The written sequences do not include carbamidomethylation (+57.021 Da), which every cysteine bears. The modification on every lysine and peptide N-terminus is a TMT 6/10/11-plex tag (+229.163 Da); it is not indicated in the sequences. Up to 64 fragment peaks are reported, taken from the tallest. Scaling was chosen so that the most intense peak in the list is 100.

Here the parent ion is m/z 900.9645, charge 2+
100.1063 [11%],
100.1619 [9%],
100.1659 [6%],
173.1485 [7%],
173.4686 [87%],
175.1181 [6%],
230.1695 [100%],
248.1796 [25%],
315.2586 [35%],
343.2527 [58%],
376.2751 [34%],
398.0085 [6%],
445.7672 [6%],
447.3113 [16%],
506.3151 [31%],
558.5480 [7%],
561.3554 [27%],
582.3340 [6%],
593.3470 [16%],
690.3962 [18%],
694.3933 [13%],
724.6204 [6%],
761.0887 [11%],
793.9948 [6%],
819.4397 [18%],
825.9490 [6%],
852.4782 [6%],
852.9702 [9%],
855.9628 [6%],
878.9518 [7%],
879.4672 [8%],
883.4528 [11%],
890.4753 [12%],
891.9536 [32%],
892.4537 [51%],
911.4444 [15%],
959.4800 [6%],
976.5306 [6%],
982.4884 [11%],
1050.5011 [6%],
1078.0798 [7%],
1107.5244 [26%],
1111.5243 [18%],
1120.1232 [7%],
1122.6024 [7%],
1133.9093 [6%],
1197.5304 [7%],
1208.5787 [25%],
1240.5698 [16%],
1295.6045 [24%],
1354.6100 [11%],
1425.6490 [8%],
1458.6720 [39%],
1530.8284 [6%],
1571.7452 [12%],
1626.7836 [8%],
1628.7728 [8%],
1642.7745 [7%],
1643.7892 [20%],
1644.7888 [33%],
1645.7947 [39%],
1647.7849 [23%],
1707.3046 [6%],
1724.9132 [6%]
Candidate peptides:
1. IYSTGCAEENAK | confident, 99%
Calculated mass: 1799.9129 Da; Error: +0.8 ppm; Matched intensity: 59%; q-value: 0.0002; Source protein: Mitochondrial genome maintenance protein MGM101 (CTHT_0044670, G0S960); Residues: 34-45; Species: Chaetomium thermophilum; Observed mass: 1799.914 Da
Labelled peaks:
230.1695,whole tag
315.2586,a1
343.2527,b1
376.2751,y1
447.3113,y2
506.3151,b2
561.3554,y3
593.3470,b3
690.3962,y4
694.3933,b4
819.4397,y5
883.4528,a6
890.4753,y6
891.9536,precursor-H2O 2+
892.4537,precursor-NH3 2+
911.4444,b6
982.4884,b7
1050.5011,y7
1107.5244,y8
1111.5243,b8
1208.5787,y9
1240.5698,b9
1295.6045,y10
1354.6100,b10
1425.6490,b11
1458.6720,y11

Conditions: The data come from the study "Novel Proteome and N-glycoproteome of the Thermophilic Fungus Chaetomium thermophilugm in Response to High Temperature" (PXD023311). Sample source (organism): Thermochaetoides thermophila. Sample details: strain: CGMCC 3.17990; material: mycelium; medium: CCM medium; time: 3 days growth; temperature: 30, 50 and 55 °C mixed in one TMT set; fraction: 9. The enzyme used for digestion was trypsin. The peptide ions were fragmented by HCD; the mass spectrometer was Q Exactive Plus.